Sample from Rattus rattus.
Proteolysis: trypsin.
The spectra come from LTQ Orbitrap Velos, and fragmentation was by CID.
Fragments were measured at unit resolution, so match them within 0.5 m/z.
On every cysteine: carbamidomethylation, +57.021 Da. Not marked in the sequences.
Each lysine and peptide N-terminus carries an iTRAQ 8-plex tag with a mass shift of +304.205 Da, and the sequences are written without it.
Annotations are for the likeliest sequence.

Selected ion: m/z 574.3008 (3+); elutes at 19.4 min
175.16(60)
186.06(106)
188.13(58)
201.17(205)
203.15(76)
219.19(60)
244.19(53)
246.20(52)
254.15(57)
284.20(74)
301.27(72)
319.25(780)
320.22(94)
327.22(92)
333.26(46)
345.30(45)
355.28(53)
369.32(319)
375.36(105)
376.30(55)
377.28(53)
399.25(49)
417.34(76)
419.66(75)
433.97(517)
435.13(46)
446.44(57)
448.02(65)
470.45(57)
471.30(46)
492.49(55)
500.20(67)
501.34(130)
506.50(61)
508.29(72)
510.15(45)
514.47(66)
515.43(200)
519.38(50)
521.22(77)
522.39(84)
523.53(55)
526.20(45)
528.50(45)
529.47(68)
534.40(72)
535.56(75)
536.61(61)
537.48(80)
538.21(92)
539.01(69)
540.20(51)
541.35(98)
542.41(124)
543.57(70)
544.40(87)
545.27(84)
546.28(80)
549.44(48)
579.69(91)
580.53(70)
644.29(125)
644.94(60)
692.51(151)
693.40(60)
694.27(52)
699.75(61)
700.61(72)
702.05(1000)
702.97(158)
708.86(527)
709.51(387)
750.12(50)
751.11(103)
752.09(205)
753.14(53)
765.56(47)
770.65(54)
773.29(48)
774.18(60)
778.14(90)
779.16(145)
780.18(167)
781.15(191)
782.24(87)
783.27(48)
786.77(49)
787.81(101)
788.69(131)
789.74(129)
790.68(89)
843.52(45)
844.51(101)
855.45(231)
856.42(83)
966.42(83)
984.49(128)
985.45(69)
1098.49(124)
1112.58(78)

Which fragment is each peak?
m/z 175.16: y1
m/z 319.25: y3
m/z 692.51: y6
m/z 855.45: y7
m/z 984.49: y8
m/z 369.32: b1(2+)
m/z 433.97: b2(2+)
m/z 515.43: b3(2+)
m/z 644.29: b5(2+)
m/z 702.05: b6(2+)
m/z 244.19: y2-18
m/z 301.27: y3-18
m/z 966.42: y8-18
m/z 709.51: a1
m/z 693.40: y6 13C
m/z 856.42: y7 13C
m/z 985.45: y8 13C

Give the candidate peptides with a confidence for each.
KEYEEDGSR (confidence 99%)